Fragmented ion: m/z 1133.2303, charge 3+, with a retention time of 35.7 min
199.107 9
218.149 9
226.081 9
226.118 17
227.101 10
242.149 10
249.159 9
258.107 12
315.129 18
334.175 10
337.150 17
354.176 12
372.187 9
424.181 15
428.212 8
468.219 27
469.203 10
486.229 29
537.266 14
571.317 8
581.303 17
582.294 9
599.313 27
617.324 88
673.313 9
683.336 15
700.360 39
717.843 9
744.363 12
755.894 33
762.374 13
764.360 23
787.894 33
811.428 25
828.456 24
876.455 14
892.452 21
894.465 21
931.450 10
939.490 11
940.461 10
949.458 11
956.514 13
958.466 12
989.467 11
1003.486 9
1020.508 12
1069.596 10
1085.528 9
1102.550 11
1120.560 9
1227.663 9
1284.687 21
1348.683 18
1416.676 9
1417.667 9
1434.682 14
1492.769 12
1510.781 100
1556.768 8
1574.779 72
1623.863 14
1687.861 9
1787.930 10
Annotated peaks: 199.11 is int. PE-CO, 218.15 is y2, 226.08 is b2-H2O, 227.10 is int. PE, 242.15 is int. IQ, 258.11 is int. QE, 315.13 is int. QEG, 334.18 is int. GIY, 354.18 is b3-H2O, 372.19 is b3, 428.21 is int. IQEG, 468.22 is b4-H2O, 469.20 is b4-NH3, 486.23 is b4, 571.32 is a5, 581.30 is b5-H2O, 599.31 is b5, 617.32 is y7, 700.36 is y8-CH4SO, 717.84 is b13(2+), 744.36 is b6-H2O, 755.89 is y16-CH4SO(2+), 762.37 is b6, 764.36 is y8, 787.89 is y16(2+), 828.46 is y9-CH4SO, 892.45 is y9, 956.51 is y10-CH4SO, 989.47 is b9-H2O, 1003.49 is y10-NH3, 1020.51 is y10, 1069.60 is y11-CH4SO, 1102.55 is b10-H2O, 1120.56 is b10, 1227.66 is y13-CH4SO, 1284.69 is y14-CH4SO, 1348.68 is y14, 1416.68 is b13-H2O, 1417.67 is b13-NH3, 1434.68 is b13, 1510.78 is y16-CH4SO, 1556.77 is y16-H2O, 1574.78 is y16, 1623.86 is y17-CH4SO, 1687.86 is y17
Likeliest peptide: ENKNIYSGTIQEGIYLPEGGTIQKM(+15.99)PGGSTAK - 0.90
PTMs: oxidation on M25; Formula: C147H237N39O51S; Monoisotopic mass: 3396.6871 Da; Mass error: -5.3 ppm; Cleavages seen: 14 of 31; Species: Flavobacterium johnsoniae; Precursor neutral mass: 3396.669 Da

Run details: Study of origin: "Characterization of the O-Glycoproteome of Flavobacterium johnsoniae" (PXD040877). The sample is from Flavobacterium johnsoniae UW101. Recorded for this sample: strain: UW101; extract: SDS-PAGE gel bands, trypsin digest. Digestion enzyme: trypsin. Data were collected on Orbitrap Fusion Lumos.